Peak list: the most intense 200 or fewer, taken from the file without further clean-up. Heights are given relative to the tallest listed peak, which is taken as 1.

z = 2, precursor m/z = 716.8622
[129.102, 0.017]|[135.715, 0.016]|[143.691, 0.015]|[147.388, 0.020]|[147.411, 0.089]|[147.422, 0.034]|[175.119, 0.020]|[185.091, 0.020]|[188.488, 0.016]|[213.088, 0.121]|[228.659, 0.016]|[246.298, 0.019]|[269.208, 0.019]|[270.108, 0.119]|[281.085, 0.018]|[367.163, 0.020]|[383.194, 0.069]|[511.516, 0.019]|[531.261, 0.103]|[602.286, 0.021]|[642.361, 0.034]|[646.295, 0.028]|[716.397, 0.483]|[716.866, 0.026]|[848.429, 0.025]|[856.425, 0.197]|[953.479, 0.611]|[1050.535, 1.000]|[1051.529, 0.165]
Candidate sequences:
1) IGPDPPPIDGANNR, high
Formula: C61H97N19O21
Monoisotopic mass: 1431.7106 Da
Error: -0.6 ppm
Share of listed intensity explained: 74%
Cleavages seen: 6 of 13
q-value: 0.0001
Organism: Trichoplusia ni
Observed mass: 1431.710 Da
Peak labels: 175.119 -> y1; 185.091 -> int(PD-CO); 213.088 -> int(PD); 270.108 -> int(GPD); 367.163 -> int(GPDP); 383.194 -> b4; 531.261 -> y5; 646.295 -> y6; 716.866 -> parent^2+; 856.425 -> y8; 953.479 -> y9; 1050.535 -> y10; 1051.529 -> y10 isotope

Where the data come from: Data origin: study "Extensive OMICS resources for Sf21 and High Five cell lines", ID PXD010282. The study covers Spodoptera frugiperda and Trichoplusia ni. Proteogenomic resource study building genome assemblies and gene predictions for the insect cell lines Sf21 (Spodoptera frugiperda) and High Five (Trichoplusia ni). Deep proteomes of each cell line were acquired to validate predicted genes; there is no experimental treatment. Sample conditions: strain: High Five; material: cells; extract: tryptic peptides, high pH reversed-phase prefractionated; method: MaxQuant Andromeda peak list, HCD FTMS. Proteolysis was carried out with trypsin. Note that fragments of known charge are reported as if singly charged.